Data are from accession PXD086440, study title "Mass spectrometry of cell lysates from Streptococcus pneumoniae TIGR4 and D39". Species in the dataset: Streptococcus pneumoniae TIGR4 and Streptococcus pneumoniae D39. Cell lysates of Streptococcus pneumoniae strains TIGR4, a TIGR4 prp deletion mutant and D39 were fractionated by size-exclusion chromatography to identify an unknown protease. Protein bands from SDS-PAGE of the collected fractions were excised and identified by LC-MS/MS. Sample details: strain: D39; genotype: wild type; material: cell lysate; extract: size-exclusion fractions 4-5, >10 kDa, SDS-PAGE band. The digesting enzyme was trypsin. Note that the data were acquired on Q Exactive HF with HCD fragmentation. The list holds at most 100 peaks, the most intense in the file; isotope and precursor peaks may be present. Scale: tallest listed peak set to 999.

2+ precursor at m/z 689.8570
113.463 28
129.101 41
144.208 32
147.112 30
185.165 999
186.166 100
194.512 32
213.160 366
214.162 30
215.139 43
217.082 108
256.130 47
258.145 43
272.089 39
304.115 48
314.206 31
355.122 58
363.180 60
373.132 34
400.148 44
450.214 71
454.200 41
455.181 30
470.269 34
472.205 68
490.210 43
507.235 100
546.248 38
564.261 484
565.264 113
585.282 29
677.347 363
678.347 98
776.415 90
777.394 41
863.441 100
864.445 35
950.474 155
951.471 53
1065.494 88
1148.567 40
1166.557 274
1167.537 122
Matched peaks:
- a2, 185.17
- y6, 564.26
- b2, 213.16
- y7, 677.35
- y12, 1166.56
- y10, 950.47
- y6 13C, 565.26
- internal TD, 217.08
- y5, 507.24
- a2 13C, 186.17
- y9, 863.44
- y7 13C, 678.35
- y8, 776.42
- y11, 1065.49
- y4, 450.21
- y3, 363.18
- y10 13C, 951.47
- internal TDS, 304.12
- y5-17, 490.21
- y2-18, 258.15
- internal IT, 215.14
- y1-18, 129.10
- y6-18, 546.25
- y9 13C, 864.45
- b3, 314.21
- y1, 147.11
- b2 13C, 214.16
- b6-18, 585.28
First choice: VITDSSVIGGSSEK (firm)
Modified residues: none
Elemental formula: C57H99N15O24
Calculated mass: 1377.6987 Da
Mass error: +0.5 ppm
Bond coverage: 11 of 13
Protein: Glycosyl transferase, group 2 family protein (cps2F, A0A0H2ZPF7)
Measured neutral mass: 1377.699 Da
Order taken from the database: V1-I2, S12-E13